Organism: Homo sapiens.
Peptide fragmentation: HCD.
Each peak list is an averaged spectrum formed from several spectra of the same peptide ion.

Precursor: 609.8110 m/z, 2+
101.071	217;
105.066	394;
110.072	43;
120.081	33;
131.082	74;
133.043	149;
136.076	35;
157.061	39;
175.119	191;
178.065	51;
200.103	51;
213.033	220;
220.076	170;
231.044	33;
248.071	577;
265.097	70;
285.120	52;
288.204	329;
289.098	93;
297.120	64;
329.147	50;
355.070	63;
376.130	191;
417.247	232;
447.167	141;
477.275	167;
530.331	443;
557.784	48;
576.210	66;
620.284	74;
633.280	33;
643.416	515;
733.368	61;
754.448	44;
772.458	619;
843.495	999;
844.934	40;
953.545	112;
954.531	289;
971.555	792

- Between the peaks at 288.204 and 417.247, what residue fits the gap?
  It works out to 129.043, which fits glutamate (E) (residue mass 129.043).

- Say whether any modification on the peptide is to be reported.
  Yes, as follows: carbamidomethylation on C2.

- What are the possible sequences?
  SC[Carbamidomethyl]QAEIIELR
Estimated confidence: 99%

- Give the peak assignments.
  843.50 [y7+] | 971.56 [y8+] | 772.46 [y6+] | 248.07 [b2+] | 643.42 [y5+] | 530.33 [y4+] | 288.20 [y2+] | 954.53 [y8-NH3+] | 417.25 [y3+] | 101.07 [immonium Q] | 376.13 [b3+] | 175.12 [y1+] | 220.08 [a2+] | 477.28 [y8-H2O++] | 133.04 [immonium C(cam)] | 447.17 [b4+] | 953.55 [y8-H2O+] | 289.10 [internal C[Carbamidomethyl]Q] | 576.21 [b5+] | 200.10 [internal QA] | 329.15 [internal QAE] | 557.78 [y9-NH3++] | 754.45 [y6-H2O+]

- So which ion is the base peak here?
  The ion observed at m/z 843.495 is y7+. It represents the last 7 residues (AEIIELR), charge 1+.

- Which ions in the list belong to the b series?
  b2, b3, b4 and b5.

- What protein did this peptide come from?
  Keratin, type I cuticular Ha4 (KRT34, O76011), residues 267 to 276 (other genes whose proteins hold it: 1).